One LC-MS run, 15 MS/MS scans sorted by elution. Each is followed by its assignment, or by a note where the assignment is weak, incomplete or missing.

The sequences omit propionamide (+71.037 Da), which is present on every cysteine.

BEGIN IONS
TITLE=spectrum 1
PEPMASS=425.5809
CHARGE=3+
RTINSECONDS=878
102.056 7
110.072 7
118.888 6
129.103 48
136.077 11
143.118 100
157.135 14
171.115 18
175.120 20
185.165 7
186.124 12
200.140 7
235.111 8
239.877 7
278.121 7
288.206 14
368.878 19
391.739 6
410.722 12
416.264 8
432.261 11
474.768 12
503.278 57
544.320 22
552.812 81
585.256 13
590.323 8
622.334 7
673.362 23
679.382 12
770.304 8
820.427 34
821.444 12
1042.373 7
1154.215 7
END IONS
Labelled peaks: 175.120: y1 +R | 544.320: y5 | 673.362: y6 +E | 820.427: y7 +F | 410.722: y7^2 | 474.768: y8^2 +K | 503.278: y9^2 +G | 552.812: y10^2 +V | 368.878: y10^3 | 171.115: b2 +GI | 143.118: a2 | 186.124: int GK | 432.261: int VGKF | 102.056: imm(E)
First choice: GIVGKFEGSKPR (99%)
PTMs: none
Protein match: DNA segregation ATPase FtsK/SpoIIIE, S-DNA-T family (SAMN02745219_00374, A0A1M6BB59)
Protein positions: 728-739
Stretches of unproven order: G1-I2, G8-P11

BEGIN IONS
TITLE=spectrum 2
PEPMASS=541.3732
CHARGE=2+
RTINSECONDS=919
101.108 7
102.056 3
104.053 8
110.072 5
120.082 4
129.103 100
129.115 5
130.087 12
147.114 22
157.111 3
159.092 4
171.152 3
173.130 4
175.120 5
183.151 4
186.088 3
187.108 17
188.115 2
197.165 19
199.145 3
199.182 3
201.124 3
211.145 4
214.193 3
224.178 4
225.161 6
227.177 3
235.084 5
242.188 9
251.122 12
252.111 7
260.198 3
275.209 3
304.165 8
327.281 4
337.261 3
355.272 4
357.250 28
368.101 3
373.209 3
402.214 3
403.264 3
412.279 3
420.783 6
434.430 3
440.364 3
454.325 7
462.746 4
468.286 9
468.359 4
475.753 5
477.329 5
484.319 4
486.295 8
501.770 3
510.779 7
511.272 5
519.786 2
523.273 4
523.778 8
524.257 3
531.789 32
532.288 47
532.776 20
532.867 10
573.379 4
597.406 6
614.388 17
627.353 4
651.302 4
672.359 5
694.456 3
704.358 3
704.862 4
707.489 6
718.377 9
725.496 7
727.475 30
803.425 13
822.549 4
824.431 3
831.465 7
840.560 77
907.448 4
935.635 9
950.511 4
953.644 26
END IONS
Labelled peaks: 147.114: y1 +K | 260.198: y2 +I | 357.250: y3 +P | 486.295: y4 +E | 614.388: y5 +K | 727.475: y6 +L | 840.560: y7 +L | 420.783: y7^2 | 953.644: y8 +I | 477.329: y8^2 | 242.188: b2 +KI | 355.272: b3 +L | 468.359: b4 +L | 725.496: b6 +KE | 822.549: b7 +P | 935.635: b8 +I | 129.103: y1-H2O | 130.087: y1-NH3 | 468.286: y4-H2O | 224.178: b2-H2O | 225.161: b2-NH3 | 337.261: b3-H2O | 707.489: b6-H2O | 403.264: b7-NH3^2 | 101.108: a1 | 214.193: a2 | 327.281: a3 | 440.364: a4 | 532.867: precursor-NH3^2 | 183.151: int PI-CO | 199.182: int IL-CO | 211.145: int PI | 227.177: int IL | 484.319: int LLKE | 102.056: imm(E)
First choice: KILLKEPIK (95%)
PTMs: none
Stretches of unproven order: none

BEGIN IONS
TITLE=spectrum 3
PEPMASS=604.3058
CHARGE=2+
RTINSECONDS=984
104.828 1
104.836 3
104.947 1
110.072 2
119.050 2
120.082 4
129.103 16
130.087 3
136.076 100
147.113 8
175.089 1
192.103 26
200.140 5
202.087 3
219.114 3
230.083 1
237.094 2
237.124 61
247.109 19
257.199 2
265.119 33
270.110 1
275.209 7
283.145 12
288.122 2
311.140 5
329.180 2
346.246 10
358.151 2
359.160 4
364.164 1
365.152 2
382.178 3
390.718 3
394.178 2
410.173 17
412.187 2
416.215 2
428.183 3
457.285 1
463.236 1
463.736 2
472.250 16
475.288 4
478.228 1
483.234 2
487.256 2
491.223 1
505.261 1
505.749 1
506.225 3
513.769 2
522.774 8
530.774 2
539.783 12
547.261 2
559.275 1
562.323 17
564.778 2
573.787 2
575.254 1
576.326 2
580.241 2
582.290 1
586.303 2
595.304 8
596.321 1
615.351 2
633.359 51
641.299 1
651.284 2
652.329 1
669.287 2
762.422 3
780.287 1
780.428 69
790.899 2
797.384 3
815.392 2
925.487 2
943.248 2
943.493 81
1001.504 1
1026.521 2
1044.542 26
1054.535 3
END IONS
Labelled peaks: 147.113: y1 +K | 275.209: y2 +K | 346.246: y3 +A | 475.288: y4 +E | 562.323: y5 +S | 633.359: y6 +A | 780.428: y7 +F | 390.718: y7^2 | 943.493: y8 +Y | 472.250: y8^2 | 1044.542: y9 +T | 522.774: y9^2 | 265.119: b2 +YT | 428.183: b3 +Y | 575.254: b4 +F | 129.103: y1-H2O | 130.087: y1-NH3 | 257.199: y2-H2O | 615.351: y6-H2O | 762.422: y7-H2O | 925.487: y8-H2O | 463.736: y8-NH3^2 | 1026.521: y9-H2O | 513.769: y9-H2O^2 | 247.109: b2-H2O | 410.173: b3-H2O | 237.124: a2 | 547.261: a4 | 595.304: precursor-H2O^2 | 200.140: int AK | 219.114: int FA | 270.110: int ASE-H2O | 283.145: int YF-CO | 288.122: int ASE | 311.140: int YF | 329.180: int EAK | 359.160: int ASEA | 382.178: int YFA | 394.178: int TYF-H2O | 412.187: int TYF | 416.215: int SEAK | 120.082: imm(F) | 136.076: imm(Y)
First choice: YTYFASEAKK (99%)
PTMs: none
Protein match: Rubrerythrin (SAMN02745219_03239, A0A1M6LTK3)
Protein positions: 27-36
Stretches of unproven order: none

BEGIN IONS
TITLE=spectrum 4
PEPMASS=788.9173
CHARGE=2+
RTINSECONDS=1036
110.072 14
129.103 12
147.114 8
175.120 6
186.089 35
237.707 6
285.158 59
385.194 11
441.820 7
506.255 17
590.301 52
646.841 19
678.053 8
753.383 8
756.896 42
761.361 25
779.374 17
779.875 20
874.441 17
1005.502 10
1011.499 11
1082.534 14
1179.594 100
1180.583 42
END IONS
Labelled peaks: 175.120: y1 +R | 761.361: y7 | 874.441: y8 +L | 1011.499: y9 +H | 506.255: y9^2 | 1082.534: y10 +A | 1179.594: y11 +P | 590.301: y11^2 | 646.841: y12^2 +L | 186.089: b2 +AN | 285.158: b3 +V | 110.072: imm(H)
First choice: ANVLPAHLSGGEQQR (99%)
PTMs: none
Protein match: Cell division ATP-binding protein FtsE (ftsE, A0A1M6C234)
Protein positions: 131-145
Stretches of unproven order: A1-N2, S9-Q14

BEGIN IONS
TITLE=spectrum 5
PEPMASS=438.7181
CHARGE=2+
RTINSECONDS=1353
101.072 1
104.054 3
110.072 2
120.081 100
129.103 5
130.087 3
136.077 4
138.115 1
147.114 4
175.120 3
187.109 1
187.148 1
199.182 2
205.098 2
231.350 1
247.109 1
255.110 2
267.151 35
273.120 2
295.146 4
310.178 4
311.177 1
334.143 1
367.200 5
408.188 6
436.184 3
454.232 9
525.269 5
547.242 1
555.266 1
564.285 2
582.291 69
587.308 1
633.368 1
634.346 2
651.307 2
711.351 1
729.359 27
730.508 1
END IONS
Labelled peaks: 147.114: y1 +K | 310.178: y2 +Y | 367.200: y3 +G | 454.232: y4 +S | 525.269: y5 +A | 582.291: y6 +G | 729.359: y7 +F | 295.146: b2 +FF | 129.103: y1-H2O | 130.087: y1-NH3 | 564.285: y6-H2O | 711.351: y7-H2O | 267.151: a2 | 205.098: int FG | 273.120: int GASG | 120.081: imm(F) | 136.077: imm(Y)
First choice: FFGASGYK (99%)
PTMs: none
Protein match: Phosphoglucosamine mutase (glmM, A0A1M6E4G1)
Protein positions: 119-126
Stretches of unproven order: none

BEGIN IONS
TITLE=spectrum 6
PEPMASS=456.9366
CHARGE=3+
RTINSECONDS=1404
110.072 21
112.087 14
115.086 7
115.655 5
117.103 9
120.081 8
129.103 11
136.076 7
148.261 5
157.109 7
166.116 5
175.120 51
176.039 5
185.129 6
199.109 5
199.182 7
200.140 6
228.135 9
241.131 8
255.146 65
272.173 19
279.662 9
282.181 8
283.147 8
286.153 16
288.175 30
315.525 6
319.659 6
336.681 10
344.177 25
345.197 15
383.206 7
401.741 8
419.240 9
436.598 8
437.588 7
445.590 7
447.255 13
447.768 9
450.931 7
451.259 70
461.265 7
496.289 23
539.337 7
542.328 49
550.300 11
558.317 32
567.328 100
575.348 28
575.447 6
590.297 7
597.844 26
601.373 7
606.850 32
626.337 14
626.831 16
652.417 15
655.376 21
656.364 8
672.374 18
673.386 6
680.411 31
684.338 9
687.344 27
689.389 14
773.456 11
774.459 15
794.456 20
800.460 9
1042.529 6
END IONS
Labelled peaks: 175.120: y1 +R | 166.116: y2^2 +R | 575.348: y4 +PF | 288.175: y4^2 | 689.389: y5 +N | 345.197: y5^2 | 401.741: y6^2 +I | 542.328: y9^2 +PLA | 606.850: y10^2 +E | 286.153: b2 +RE | 383.206: b3 +P | 496.289: b4 +L | 567.328: b5 +A | 680.411: b6 +I | 794.456: b7 +N | 597.844: b10^2 +PFR | 157.109: y1-H2O | 461.265: y3-NH3 | 558.317: y4-NH3 | 279.662: y4-NH3^2 | 336.681: y5-NH3^2 | 550.300: b5-NH3 | 539.337: a5 | 652.417: a6 | 450.931: precursor-H2O^3 | 451.259: precursor-NH3^3 | 185.129: int LA | 200.140: int IN-CO | 228.135: int IN | 282.181: int PLA | 112.087: imm(R-NH3) | 120.081: imm(F)
First choice: REPLAINPFRR (99%)
PTMs: none
Protein match: DNA helicase HerA, contains HAS-barrel and ATPase domains (SAMN02745219_03189, A0A1M6LMF1)
Protein positions: 103-113
Stretches of unproven order: P8-F9

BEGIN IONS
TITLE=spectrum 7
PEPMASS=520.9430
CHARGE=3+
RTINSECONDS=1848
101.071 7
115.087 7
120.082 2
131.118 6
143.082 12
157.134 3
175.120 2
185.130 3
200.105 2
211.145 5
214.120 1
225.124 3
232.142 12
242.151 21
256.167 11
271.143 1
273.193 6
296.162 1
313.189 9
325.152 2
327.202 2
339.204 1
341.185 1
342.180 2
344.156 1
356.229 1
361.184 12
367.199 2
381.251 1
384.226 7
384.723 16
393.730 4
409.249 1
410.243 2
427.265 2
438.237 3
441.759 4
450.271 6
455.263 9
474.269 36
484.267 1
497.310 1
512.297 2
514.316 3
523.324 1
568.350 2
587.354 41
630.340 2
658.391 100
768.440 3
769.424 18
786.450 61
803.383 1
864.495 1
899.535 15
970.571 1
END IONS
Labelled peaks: no ion series assigned
First choice: not identified
Part of the spectrum fits: AALQAILEGR (2+), giving 143.082: b2 | 175.120: y1 | 232.142: y2 | 256.167: b3 | 361.184: y3 | 384.226: b4 | 455.263: b5 | 474.269: y4 | 568.350: b6 | 587.354: y5 | 658.391: y6 | 786.450: y7 | 899.535: y8 | 970.571: y9

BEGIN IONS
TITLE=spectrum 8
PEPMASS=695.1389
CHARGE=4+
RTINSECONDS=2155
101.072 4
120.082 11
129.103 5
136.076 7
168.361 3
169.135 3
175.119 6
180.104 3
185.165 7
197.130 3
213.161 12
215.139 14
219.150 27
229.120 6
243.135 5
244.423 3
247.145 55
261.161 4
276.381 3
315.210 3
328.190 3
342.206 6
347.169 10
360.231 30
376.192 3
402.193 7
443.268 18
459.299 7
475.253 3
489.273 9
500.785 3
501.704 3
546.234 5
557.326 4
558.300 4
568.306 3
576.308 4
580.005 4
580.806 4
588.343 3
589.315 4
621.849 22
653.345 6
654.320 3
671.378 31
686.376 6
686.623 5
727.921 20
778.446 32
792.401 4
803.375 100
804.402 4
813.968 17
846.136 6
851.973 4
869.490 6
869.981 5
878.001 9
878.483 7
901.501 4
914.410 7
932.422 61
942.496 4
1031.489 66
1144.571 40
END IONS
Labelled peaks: 175.119: y1 +R | 443.268: y8^2 | 500.785: y9^2 +D | 557.326: y10^2 +I | 621.849: y11^2 +E | 671.378: y12^2 +V | 727.921: y13^2 +L | 778.446: y14^2 +T | 813.968: y15^2 +A | 878.001: y16^2 +Q | 243.135: b2 +EI | 576.308: b10^2 | 869.490: y16-NH3^2 | 653.345: b12-H2O^2 | 215.139: a2 | 342.206: int LVE | 101.072: imm(Q)
First choice: EILKHSSVEQATLVEIDERVIAAAR (99%)
PTMs: none
Protein match: Polyamine aminopropyltransferase (speE, A0A1M6L4E5)
Protein positions: 92-116
Stretches of unproven order: E1-I2, L3-E9, E18-A24

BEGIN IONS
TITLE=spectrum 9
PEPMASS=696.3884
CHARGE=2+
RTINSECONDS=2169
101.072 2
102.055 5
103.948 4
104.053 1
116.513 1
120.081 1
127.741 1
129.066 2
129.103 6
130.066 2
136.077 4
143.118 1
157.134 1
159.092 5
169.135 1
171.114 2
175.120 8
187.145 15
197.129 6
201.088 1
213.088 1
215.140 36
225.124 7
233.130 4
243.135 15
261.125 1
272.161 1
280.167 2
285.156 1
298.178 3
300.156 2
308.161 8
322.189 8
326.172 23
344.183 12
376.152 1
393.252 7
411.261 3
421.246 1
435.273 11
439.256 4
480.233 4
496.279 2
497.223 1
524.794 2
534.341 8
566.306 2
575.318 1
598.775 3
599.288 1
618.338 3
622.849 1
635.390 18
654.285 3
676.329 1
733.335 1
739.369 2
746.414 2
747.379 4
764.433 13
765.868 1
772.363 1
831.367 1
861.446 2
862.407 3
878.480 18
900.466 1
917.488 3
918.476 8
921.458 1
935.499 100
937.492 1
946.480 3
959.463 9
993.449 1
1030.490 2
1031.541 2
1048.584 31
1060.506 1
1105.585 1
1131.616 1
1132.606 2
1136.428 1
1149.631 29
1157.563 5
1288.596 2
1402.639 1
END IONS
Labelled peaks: 175.120: y1 +R | 322.189: y2 +F | 435.273: y3 +L | 534.341: y4 +V | 635.390: y5 +T | 764.433: y6 +E | 878.480: y7 +N | 935.499: y8 +G | 1048.584: y9 +L | 524.794: y9^2 | 1149.631: y10 +T | 575.318: y10^2 | 243.135: b2 +EL | 344.183: b3 +T | 861.446: y7-NH3 | 917.488: y8-H2O | 918.476: y8-NH3 | 1131.616: y10-H2O | 1132.606: y10-NH3 | 225.124: b2-H2O | 326.172: b3-H2O | 439.256: b4-H2O | 496.279: b5-H2O | 739.369: b7-H2O | 102.055: a1 | 215.140: a2 | 143.118: int LG-CO | 171.114: int LG | 272.161: int TLG | 285.156: int LGN | 120.081: imm(F)
First choice: ELTLGNETVLFR (90%)
PTMs: none
Protein match: CO-methylating acetyl-CoA synthase corrinoid iron-sulfur protein large subunit (SAMN02745219_00979, A0A1M6DNA6)
Protein positions: 72-83
Stretches of unproven order: E1-L2

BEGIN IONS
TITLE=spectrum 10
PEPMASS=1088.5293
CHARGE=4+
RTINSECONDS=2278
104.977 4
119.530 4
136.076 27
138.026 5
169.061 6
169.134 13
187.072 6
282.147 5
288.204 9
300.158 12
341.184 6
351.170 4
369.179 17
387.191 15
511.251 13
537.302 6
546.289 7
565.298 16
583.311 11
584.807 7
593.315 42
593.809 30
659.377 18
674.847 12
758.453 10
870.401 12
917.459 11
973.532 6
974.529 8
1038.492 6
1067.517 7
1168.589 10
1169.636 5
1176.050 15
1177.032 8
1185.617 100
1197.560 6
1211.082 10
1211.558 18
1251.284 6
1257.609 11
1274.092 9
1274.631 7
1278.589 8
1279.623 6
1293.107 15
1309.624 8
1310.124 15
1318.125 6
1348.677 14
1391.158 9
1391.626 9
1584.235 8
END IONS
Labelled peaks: 288.204: y2 +LR | 546.289: y4 +EE | 659.377: y5 +I | 758.453: y6 +V | 973.532: y8 +NT | 1185.617: y10 +PD | 593.315: y10^2 | 1348.677: y11 +Y | 674.847: y11^2 | 187.072: b2 +EG | 300.158: b3 +L | 387.191: b4 +S | 583.311: b6 +PV | 1168.589: y10-NH3 | 584.807: y10-NH3^2 | 1293.107: y22-H2O^2 | 169.061: b2-H2O | 282.147: b3-H2O | 369.179: b4-H2O | 565.298: b6-H2O | 511.251: int PAVNE | 136.076: imm(Y) | 974.529: y8 13C
First choice: EGLSPVPAVNEPFDPAKHEAIMQEETDAYPDNTVIEELR (90%)
PTMs: none
Protein match: Protein GrpE (grpE, A0A1M6AB82)
Protein positions: 154-192
Stretches of unproven order: E1-G2, P5-V6, P7-A28, P30-D31, N32-T33, L38-R39

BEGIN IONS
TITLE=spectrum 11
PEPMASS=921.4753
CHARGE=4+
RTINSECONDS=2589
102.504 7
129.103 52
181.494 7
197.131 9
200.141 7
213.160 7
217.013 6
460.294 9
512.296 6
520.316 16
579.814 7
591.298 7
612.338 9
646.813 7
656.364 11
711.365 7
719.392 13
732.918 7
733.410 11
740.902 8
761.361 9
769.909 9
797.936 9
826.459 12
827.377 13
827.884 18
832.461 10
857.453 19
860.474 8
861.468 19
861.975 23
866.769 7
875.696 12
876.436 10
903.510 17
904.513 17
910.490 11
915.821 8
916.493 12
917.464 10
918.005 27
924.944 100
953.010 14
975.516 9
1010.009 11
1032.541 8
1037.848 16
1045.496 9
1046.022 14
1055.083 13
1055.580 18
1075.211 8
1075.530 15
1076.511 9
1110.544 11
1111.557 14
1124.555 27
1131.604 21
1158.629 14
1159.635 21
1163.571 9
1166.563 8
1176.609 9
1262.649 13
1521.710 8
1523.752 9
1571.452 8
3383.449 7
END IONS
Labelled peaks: 591.298: y4 | 719.392: y5 +K | 832.461: y6 +I | 903.510: y7 +A | 1032.541: y8 +E | 1163.571: y9 +M | 646.813: y10^2 +E | 1521.710: y13 +GGD | 761.361: y13^2 | 924.944: y16^2 +PVM | 1010.009: y18^2 +GI | 1045.496: y19^2 +A | 1166.563: y21^2 +IE | 1075.211: y29^3 | 460.294: b4 | 612.338: b11^2 | 732.918: b13^2 +QI | 861.468: b16^2 +EAG | 918.005: b17^2 +I | 861.975: b16^2 13C | 904.513: y7 13C
First choice: IAKFLDEIGVHQIEAGIPVMGGDEMEAIKEICR (99%)
PTMs: only the fixed ones
Protein match: Homocitrate synthase NifV (SAMN02745219_02409, A0A1M6IT90)
Protein positions: 44-76
Stretches of unproven order: I1-F4, L5-H11, P18-M20, G21-D23, E30-R33

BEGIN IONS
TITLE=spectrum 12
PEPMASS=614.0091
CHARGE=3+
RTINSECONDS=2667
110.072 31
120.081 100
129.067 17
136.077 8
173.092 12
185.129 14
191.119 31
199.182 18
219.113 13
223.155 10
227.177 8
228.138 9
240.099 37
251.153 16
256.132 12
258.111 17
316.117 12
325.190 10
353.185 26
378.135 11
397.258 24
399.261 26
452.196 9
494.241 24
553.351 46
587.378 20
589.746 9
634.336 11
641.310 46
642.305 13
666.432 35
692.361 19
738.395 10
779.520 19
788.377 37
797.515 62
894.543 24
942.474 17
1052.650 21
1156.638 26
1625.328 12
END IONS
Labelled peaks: 587.378: y5 | 797.515: y7 +PL | 399.261: y7^2 | 1052.650: y10 +PGT | 251.153: b2 +HI | 494.241: b4 +NE | 641.310: b5 +F | 788.377: b6 +F | 779.520: y7-H2O | 223.155: a2 | 199.182: int LL-CO | 227.177: int LL | 228.138: int IN | 256.132: int PGT | 353.185: int PGTP | 110.072: imm(H) | 120.081: imm(F)
First choice: HINEFFPGTPLLDVLK (90%)
PTMs: none
Protein match: Transcriptional regulator containing PAS, AAA-type ATPase, and DNA-binding Fis domains (SAMN02745219_03001, A0A1M6KYL2)
Protein positions: 57-72
Stretches of unproven order: H1-I2, N3-E4, P7-T9, P10-L11, L12-K16

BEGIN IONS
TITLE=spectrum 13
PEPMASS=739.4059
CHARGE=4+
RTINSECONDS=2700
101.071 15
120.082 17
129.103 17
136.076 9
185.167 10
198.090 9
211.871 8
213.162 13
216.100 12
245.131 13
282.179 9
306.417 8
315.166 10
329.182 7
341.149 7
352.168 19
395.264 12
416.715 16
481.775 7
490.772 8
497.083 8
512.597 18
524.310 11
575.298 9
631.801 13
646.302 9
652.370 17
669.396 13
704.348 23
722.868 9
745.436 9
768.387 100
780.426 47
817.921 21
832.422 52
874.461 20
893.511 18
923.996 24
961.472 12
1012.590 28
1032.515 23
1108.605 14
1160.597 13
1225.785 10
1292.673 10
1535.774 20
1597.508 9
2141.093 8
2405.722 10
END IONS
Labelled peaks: 832.422: y7 | 416.715: y7^2 | 961.472: y8 +E | 1032.515: y9 +A | 1160.597: y10 +K | 282.179: b3 +API | 395.264: b4 +L | 524.310: b5 +E | 652.370: b7 +GA | 780.426: b8 +Q | 893.511: b9 +I | 129.103: y1-H2O | 329.182: int KAE | 101.071: imm(Q) | 120.082: imm(F) | 136.076: imm(Y)
First choice: APILEGAQIAQVIVPFM[+15.9949]KAEPPYDNVK (55%); or AP[+15.9949]ILEGAQIAQVIVPFMKAEPPYDNVK (35%)
Protein match: Dissimilatory sulfite reductase alpha subunit (SAMN02745219_00872, A0A1M6D9M2)
Protein positions: 367-393

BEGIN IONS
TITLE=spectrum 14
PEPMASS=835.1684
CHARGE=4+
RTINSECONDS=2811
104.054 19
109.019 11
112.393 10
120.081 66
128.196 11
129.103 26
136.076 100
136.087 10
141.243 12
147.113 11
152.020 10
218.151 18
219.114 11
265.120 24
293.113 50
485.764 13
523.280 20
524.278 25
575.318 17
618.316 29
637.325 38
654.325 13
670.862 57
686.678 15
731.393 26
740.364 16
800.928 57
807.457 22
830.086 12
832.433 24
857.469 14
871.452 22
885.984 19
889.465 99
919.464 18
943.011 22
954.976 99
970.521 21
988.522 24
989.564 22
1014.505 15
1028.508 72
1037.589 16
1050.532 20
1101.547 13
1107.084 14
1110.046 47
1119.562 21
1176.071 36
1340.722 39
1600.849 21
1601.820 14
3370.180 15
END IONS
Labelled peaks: 147.113: y1 +K | 218.151: y2 +A | 618.316: y6 | 731.393: y7 +I | 832.433: y8 +T | 889.465: y9 +G | 988.522: y10 +V | 1119.562: y11 +M | 575.318: b5 | 919.464: b16^2 | 954.976: b17^2 +A | 1028.508: b18^2 +F | 1110.046: b19^2 +Y | 740.364: b19^3 | 129.103: y1-H2O | 871.452: y9-H2O | 970.521: y10-H2O | 485.764: y10-H2O^2 | 1101.547: y11-H2O | 219.114: int AF | 104.054: imm(M) | 120.081: imm(F) | 136.076: imm(Y)
First choice: GFKEILEGKHDDLPEEAFYMVGTIDDAVAK (90%)
PTMs: none
Protein match: ATP synthase subunit beta (atpD, A0A1M6HP77)
Protein positions: 429-458
Stretches of unproven order: G1-I5, L6-E16, D25-V28

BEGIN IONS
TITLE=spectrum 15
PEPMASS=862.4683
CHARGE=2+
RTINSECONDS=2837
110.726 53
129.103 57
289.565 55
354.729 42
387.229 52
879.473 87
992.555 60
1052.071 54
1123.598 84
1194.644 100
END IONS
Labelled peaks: 879.473: y8 | 992.555: y9 +L | 1123.598: y10 +M | 1194.644: y11 +A
First choice: TSLVEAMLFNTGAITR (90%)
PTMs: none
Protein match: Elongation factor G (SAMN02745219_00901, A0A1M6DGA6)
Protein positions: 23-38
Stretches of unproven order: T1-E5, F9-R16

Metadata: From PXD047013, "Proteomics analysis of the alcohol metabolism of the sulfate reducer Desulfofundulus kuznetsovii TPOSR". The sample derives from Desulfofundulus sp. TPOSR. Recorded for this sample: strain: TPOSR (DSM 110707); genome: GCF_011393055.1; material: cells; treatment: lactate (20 mM) as electron donor; time: mid-exponential phase. Protein cleavage by trypsin. The peptide ions were fragmented by HCD; the mass spectrometer was Orbitrap Exploris 480.